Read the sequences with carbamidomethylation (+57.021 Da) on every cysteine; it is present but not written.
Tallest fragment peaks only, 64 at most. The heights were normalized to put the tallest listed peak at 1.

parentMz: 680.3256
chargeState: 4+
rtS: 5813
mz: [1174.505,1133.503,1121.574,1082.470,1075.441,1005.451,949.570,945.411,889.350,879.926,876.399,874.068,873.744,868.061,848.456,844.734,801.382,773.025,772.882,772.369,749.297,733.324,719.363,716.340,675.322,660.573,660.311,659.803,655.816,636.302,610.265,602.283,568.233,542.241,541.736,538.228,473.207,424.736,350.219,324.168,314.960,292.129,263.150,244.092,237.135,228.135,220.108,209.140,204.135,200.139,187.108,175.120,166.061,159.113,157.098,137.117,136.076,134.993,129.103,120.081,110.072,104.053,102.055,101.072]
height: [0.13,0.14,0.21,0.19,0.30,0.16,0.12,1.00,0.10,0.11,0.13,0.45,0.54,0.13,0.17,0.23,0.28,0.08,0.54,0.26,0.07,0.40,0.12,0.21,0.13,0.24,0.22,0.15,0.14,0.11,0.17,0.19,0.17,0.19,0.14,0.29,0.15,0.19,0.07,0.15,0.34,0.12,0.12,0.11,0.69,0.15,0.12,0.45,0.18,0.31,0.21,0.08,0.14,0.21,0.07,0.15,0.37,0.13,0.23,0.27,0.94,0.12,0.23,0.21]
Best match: VSMNRDEQDVLLVHHPDMPENSR, probability 99%
PTMs: none; Formula: C112H180N36O39S2; Calculated mass: 2717.2650 Da; Mass error: +3.1 ppm; Intensity explained: 56%; Protein's organism: Homo sapiens; Precursor neutral mass: 2717.273 Da; Residues the ladder does not order: M3-Q8, P16-D17, P19-S22
Marked peaks:
| m/z | ion |
|---|---|
| 175.120 | y1+ |
| 602.283 | y5+ |
| 733.324 | y6+ |
| 945.411 | y8+ |
| 473.207 | y8++ |
| 1082.470 | y9+ |
| 541.736 | y9++ |
| 610.265 | y10++ |
| 659.803 | y11++ |
| 716.340 | y12++ |
| 772.882 | y13++ |
| 879.926 | y15++ |
| 844.734 | y21+++ |
| 873.744 | y22+++ |
| 187.108 | b2+ |
| 1075.441 | b9+ |
| 538.228 | b9++ |
| 1174.505 | b10+ |
| 159.113 | a2+ |
| 209.140 | int(VH-CO) |
| 237.135 | int(VH) |
| 244.092 | int(QD) |
| 350.219 | int(LVH) |
| 101.072 | Q immonium |
| 102.055 | E immonium |
| 104.053 | M immonium |
| 110.072 | H immonium |
| 542.241 | y9++ isotope |

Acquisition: Taxon: Homo sapiens. The sample: material: cultured cells; method: SILAC triplex (light, medium, heavy), Q Exactive HCD DDA; mixed cell types: embryonic stem cells, embryonic stem cell-derived MSC, bone marrow-derived MSC; extract: chromatin-bound protein fraction; fraction: 3. How were the ions fragmented? By HCD.